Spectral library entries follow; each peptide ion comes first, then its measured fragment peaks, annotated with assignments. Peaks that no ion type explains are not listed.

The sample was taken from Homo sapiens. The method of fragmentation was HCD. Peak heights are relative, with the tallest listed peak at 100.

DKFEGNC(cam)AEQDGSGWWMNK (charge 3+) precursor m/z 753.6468
101.071 16 immonium Q
102.055 30 immonium E
120.081 36 immonium F
129.102 66 y1-H2O
130.086 15 y1-NH3
133.043 24 immonium C(cam)
147.113 31 y1
159.092 100 immonium W
201.087 16 internal-AE
226.118 34 b2-H2O
244.129 33 b2
261.156 56 y2
391.197 13 b3
392.197 46 y3
426.171 12 b7++
520.241 22 b4
578.276 62 y4
764.361 22 y5
821.380 35 y6
851.335 20 b7
908.413 33 y7
922.373 20 b8
965.435 40 y8
1051.411 29 b9
1063.439 11 y9-NH3
1080.455 42 y9
1191.487 21 y10-NH3
1208.511 15 y10
Match probability: 0.99

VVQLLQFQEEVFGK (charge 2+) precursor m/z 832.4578
120.081 17 immonium F
129.102 9 y1-H2O
147.112 8 y1
171.149 35 a2
199.143 15 b2
204.134 16 y2
228.134 12 internal-VQ
242.149 34 internal-QL
327.202 100 b3
341.215 14 internal-VQL
351.200 40 y3
355.233 11 internal-QLL
440.285 30 b4
450.271 16 y4
454.300 10 internal-VQLL
724.382 15 y12-H2O++
819.390 13 y7-NH3
983.482 33 y8
1094.514 18 y9-NH3
1111.537 51 y9
1224.621 50 y10
1337.707 18 y11
Match probability: 0.99

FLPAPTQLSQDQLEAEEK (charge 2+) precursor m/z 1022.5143
141.101 9 internal-PA-CO
147.112 9 y1
169.097 24 internal-PA
171.114 4 internal-PT-CO
199.108 10 internal-PT
233.164 28 a2
258.145 11 y2-H2O
261.160 28 b2
276.154 10 y2
309.155 11 internal-PTQ-H2O
327.165 25 internal-PTQ
358.210 11 b3
401.251 6 a4
429.244 9 b4
440.251 9 internal-PTQL
476.233 23 y4
495.255 6 internal-PAPTQ
608.338 10 internal-PAPTQL
799.384 8 y14-H2O++
799.888 10 y14-NH3++
808.392 92 y14++
892.441 100 y16++
961.442 10 y8
1083.562 9 b10
1089.505 10 y9
1176.537 67 y10
1289.618 36 y11
1417.675 10 y12
1615.769 65 y14
1783.875 12 y16
Match probability: 0.99

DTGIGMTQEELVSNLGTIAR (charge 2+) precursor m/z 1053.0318
175.119 7 y1
199.071 6 b2-H2O
212.102 3 internal-TQ-H2O
217.080 3 b2
230.114 4 internal-TQ
246.156 15 y2
256.092 24 b3-H2O
272.159 3 internal-TGI
274.103 22 b3
290.118 3 internal-GMT
359.189 14 a4
359.234 5 y3
387.187 4 b4
444.207 16 b5
460.286 5 y4
517.312 32 y5
557.235 5 b6-H2O
575.248 16 b6
630.389 14 y6
658.284 7 b7-H2O
676.297 6 b7
744.435 23 y7
831.466 100 y8
930.538 47 y9
933.395 7 b9
1043.619 47 y10
1044.023 6 p-H2O++
1062.428 5 b10
1172.660 37 y11
1301.706 51 y12
1412.729 18 y13-NH3
1429.755 22 y13
1530.797 43 y14
1700.853 6 y16-H2O
1718.878 36 y16
Match probability: 0.99

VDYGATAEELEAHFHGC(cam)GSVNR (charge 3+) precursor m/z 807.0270
173.091 9 internal-AT
175.118 13 y1
187.108 23 a2
215.102 38 b2
221.092 21 internal-YG
285.133 8 internal-HF
292.127 13 internal-YGA
336.119 26 internal-DYG
375.167 8 y7++
407.156 26 internal-DYGA
506.227 11 b5
585.767 9 y10++
586.267 9 y10++ isotope
685.805 26 y12++
742.340 12 y13++
749.335 60 y7
797.865 11 y14-H2O++
862.884 10 y15-NH3++
871.381 55 y15++
886.397 55 y8
898.407 12 y16-NH3++
906.906 67 y16++
957.428 100 y17++
992.950 38 y18++
1021.465 58 y19++
1021.958 90 y19++ isotope
1033.463 30 y9
1102.989 32 y20++
1160.505 23 y21++
1170.526 20 y10
1241.563 13 y11
1370.592 11 y12
Match probability: 0.99